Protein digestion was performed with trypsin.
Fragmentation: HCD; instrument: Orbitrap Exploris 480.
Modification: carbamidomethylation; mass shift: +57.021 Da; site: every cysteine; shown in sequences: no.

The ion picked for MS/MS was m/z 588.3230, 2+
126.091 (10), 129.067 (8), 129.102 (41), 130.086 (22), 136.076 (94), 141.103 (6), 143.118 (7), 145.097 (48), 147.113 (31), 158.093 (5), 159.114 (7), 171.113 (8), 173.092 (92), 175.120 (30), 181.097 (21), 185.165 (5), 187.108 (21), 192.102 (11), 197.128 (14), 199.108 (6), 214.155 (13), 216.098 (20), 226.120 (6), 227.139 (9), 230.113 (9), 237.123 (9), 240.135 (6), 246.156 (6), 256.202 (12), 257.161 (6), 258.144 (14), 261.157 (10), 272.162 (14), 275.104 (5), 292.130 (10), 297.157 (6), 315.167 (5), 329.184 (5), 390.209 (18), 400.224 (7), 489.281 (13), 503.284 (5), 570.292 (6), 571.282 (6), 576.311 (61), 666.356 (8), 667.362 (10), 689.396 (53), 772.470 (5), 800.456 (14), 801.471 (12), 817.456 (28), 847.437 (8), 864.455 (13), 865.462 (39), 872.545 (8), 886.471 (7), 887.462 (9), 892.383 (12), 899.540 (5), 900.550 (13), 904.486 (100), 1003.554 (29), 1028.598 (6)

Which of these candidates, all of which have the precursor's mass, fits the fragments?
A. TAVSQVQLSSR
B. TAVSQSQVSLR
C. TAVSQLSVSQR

Chosen: C (TAVSQLSVSQR). Match counts for b and y ions: 7 for A, 7 for B and 10 for C.

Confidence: firm, 99%
Identified fragments:
y8	904.486
b2	173.092
y5	576.311
y6	689.396
a2	145.097
y1	175.120
y9	1003.554
y7	817.456
VS internal	187.108
SQ internal	216.098
y3	390.209
b3	272.162
AVS internal	258.144
y4	489.281
y8-NH3	887.462
AV internal	171.113
AV-CO internal	143.118
VS-CO internal	159.114
y7-H2O²⁺	400.224
y8-H2O	886.471
AVS-H2O internal	240.135
VSQ-H2O internal	297.157
SQL internal	329.184
y1-NH3	158.093
VSQ internal	315.167